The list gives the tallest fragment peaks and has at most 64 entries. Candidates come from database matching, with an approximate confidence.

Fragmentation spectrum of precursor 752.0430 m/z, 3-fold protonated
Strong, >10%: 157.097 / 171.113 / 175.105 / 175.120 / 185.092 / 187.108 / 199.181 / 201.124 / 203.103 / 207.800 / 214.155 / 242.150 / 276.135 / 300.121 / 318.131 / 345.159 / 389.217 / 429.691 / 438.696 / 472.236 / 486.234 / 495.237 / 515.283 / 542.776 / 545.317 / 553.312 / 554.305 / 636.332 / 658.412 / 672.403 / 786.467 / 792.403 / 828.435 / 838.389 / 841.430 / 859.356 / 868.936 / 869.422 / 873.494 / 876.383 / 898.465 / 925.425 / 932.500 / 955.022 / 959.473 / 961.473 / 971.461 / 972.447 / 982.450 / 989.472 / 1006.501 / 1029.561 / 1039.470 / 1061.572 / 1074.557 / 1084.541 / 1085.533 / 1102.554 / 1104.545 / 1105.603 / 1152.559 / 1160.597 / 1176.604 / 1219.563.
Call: QFEERDAILLGGSSDNEFVK [0.90]
Mods: none
Monoisotopic mass: 2253.0913 Da
Mass error: +7.0 ppm
Matched intensity: 45%
Bonds covered: 9 of 19
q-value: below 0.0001
Measured neutral mass: 2253.107 Da
Residues whose order the peaks leave open: Q1-F2, E3-A7, S14-D15, N16-K20
Matched peaks: y5 636.332 | y7 +SD 838.389 | y8 +S 925.425 | y9 +G 982.450 | y10 +G 1039.470 | y11 +L 1152.559 | b2 +QF 276.135 | b7 876.383 | b7 2+ 438.696 | b8 +I 989.472 | b8 2+ 495.237 | b9 +L 1102.554 | b7-NH3 859.356 | b7-H2O 2+ 429.691 | b8-H2O 971.461 | b8-NH3 972.447 | b8-H2O 2+ 486.234 | b9-H2O 1084.541 | b9-NH3 1085.533 | b9-H2O 2+ 542.776 | a8 961.473 | a9 1074.557 | LG internal 171.113
Another precursor seems to contribute: TTDVTGSIELPKDKEMVMPGDNVSITVK, charge 4, m/z 751.89; its peaks: b2 203.103 | b3 318.131 | y9 932.500 | y10 1029.561 | y11 1160.597

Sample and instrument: Sample source (organism): Burkholderia sp. H5.7(2011). Experimental condition: strain: SRS-46; genome: SAMN08567954; material: cells; treatment: uranyl nitrate; dose: 1000 µM uranium; time: 1 day; medium: 4 M medium with 0.04% yeast extract. Protein digestion was performed with trypsin. The mass spectrometer used for acquisition was Q Exactive.